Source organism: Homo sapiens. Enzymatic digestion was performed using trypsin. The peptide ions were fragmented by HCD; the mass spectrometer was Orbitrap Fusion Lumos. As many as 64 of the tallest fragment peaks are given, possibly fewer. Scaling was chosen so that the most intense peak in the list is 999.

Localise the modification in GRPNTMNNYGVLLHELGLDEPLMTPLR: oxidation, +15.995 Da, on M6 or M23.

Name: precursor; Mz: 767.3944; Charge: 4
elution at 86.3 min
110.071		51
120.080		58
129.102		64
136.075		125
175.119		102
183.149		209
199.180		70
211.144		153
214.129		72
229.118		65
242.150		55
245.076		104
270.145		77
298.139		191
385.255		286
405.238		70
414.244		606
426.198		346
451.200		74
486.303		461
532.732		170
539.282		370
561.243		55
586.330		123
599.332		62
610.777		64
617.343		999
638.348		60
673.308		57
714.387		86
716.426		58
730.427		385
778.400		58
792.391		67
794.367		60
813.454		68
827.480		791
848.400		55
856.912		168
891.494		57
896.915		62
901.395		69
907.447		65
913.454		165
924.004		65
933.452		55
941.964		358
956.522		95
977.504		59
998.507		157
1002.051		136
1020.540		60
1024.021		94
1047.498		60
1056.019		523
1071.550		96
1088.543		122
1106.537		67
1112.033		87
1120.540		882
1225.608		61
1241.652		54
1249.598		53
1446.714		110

Compatible with y5 at 617.343, y7 at 827.480 and b20^2 at 1120.540: M6. Not compatible: M23. Site: M6. Peptide: GRPNTM(+15.99)NNYGVLLHELGLDEPLMTPLR.

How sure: almost certain
Annotated peaks: 110.071 = H immonium; 136.075 = Y immonium; 175.119 = y1; 183.149 = internal PL-CO; 211.144 = internal PL; 214.129 = b2; 229.118 = internal LD; 245.076 = internal DE; 385.255 = y3; 405.238 = y7-H2O^2; 414.244 = y7^2; 451.200 = b8^2; 486.303 = y4; 532.732 = b9^2; 561.243 = b10^2; 599.332 = y5-H2O; 610.777 = b11^2; 617.343 = y5; 673.308 = b6; 730.427 = y6; 792.391 = b14^2; 827.480 = y7; 848.400 = b15-NH3^2; 856.912 = b15^2; 901.395 = b8; 913.454 = b16^2; 924.004 = y16^2; 933.452 = b17-NH3^2; 941.964 = b17^2; 956.522 = y8; 998.507 = b18^2; 1002.051 = y18^2; 1047.498 = b19-NH3^2; 1056.019 = b19^2; 1071.550 = y9; 1112.033 = b20-NH3^2; 1120.540 = b20^2; 1225.608 = b22^2; 1241.652 = y11; 1446.714 = b13